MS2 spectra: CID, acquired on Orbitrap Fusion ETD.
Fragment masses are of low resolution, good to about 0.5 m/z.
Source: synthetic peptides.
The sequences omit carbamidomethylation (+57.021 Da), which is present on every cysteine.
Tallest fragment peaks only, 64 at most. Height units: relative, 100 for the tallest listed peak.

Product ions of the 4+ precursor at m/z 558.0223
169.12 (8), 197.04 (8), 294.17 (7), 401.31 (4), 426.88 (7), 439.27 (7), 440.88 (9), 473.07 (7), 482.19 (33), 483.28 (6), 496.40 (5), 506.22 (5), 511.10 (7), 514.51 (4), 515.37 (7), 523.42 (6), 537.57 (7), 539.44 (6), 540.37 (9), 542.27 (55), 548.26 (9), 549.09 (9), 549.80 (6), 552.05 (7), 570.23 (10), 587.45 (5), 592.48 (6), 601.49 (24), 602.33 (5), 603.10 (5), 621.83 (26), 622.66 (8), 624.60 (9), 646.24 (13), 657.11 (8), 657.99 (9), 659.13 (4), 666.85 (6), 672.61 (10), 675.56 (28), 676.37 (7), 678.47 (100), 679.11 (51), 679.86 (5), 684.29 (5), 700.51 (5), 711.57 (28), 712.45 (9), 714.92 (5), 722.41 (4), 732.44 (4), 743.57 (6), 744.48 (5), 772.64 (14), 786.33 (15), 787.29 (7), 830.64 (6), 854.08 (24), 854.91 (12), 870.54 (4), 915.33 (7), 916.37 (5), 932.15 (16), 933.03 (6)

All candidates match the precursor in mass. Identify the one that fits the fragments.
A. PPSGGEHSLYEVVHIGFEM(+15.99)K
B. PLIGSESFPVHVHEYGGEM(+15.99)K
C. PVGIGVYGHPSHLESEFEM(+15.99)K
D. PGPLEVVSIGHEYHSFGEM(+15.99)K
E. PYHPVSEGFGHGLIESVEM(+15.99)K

Candidate C, PVGIGVYGHPSHLESEFEM(+15.99)K. Counting the matched b and y ions gives 11 for A, 11 for B, 30 for C, 7 for D and 9 for E.

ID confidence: 99%
Matched peaks: y18^3 at 678.47, b14^3 at 482.19, y19^3 at 711.57, y11^2 at 675.56, y16^3 at 621.83, y14^2 at 854.08, b12^2 at 601.49, y16^2 at 932.15, y6 at 786.33, y13^2 at 772.64, b18^3 at 646.24, y4 at 570.23, b9^2 at 440.88, b13^2 at 657.99, a2 at 169.12, b2 at 197.04, y2 at 294.17, y6+i at 787.29, y7 at 915.33, b6 at 523.42, b16^2 at 830.64, y7+i at 916.37, b14^2 at 722.41